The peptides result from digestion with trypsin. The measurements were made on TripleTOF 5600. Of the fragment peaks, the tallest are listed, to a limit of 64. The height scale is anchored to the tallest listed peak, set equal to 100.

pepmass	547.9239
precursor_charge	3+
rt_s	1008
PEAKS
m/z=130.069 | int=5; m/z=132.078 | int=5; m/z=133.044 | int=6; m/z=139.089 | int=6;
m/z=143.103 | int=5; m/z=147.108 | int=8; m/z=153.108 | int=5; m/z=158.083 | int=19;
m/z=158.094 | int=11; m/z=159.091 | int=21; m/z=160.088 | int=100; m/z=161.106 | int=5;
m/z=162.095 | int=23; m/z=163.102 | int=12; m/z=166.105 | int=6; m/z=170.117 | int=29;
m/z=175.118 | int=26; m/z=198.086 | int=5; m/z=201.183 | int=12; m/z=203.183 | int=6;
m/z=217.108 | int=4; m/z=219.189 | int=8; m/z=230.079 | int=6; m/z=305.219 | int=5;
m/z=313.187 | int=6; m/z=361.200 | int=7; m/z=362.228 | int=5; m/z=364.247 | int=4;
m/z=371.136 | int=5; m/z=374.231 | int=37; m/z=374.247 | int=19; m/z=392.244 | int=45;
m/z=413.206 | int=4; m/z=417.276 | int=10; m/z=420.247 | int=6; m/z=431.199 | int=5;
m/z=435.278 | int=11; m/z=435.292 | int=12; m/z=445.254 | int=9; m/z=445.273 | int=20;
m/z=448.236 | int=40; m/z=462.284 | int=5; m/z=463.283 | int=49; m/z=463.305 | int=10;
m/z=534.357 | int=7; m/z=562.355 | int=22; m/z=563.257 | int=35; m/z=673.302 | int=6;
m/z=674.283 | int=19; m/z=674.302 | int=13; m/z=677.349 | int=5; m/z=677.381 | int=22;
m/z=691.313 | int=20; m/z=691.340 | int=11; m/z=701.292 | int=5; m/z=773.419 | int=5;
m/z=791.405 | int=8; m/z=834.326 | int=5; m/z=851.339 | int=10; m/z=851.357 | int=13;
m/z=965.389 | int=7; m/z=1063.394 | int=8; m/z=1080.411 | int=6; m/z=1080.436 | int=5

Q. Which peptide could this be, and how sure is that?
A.
1. [iTRAQ8plex]-SAVDNC[Carbamidomethyl]QDSWR | 0.99

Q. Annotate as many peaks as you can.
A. 133.044 = imm. C(cam); 158.094 = y1-NH3; 159.091 = imm. W; 175.118 = y1; 230.079 = internal DN; 361.200 = y2; 364.247 = a1; 392.244 = b1; 431.199 = y3-NH3; 435.292 = a2; 445.273 = b2-H2O; 448.236 = y3; 463.283 = b2; 534.357 = a3; 562.355 = b3; 563.257 = y4; 673.302 = y5-H2O; 674.283 = y5-NH3; 677.381 = b4; 691.313 = y5; 773.419 = b5-H2O; 791.405 = b5; 834.326 = y6-NH3; 851.339 = y6; 965.389 = y7; 1063.394 = y8-NH3; 1080.411 = y8

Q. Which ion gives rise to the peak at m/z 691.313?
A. The ion at m/z 691.313 is y5, corresponding to the last 5 residues (QDSWR), charge 1+.

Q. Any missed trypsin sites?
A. There are none.

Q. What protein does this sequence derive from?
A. 6-phosphogluconate dehydrogenase, decarboxylating (Pgd, Q9DCD0), residues 397 to 407.

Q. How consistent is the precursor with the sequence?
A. Since the calculated m/z is 547.9246, the error works out to -1.3 ppm.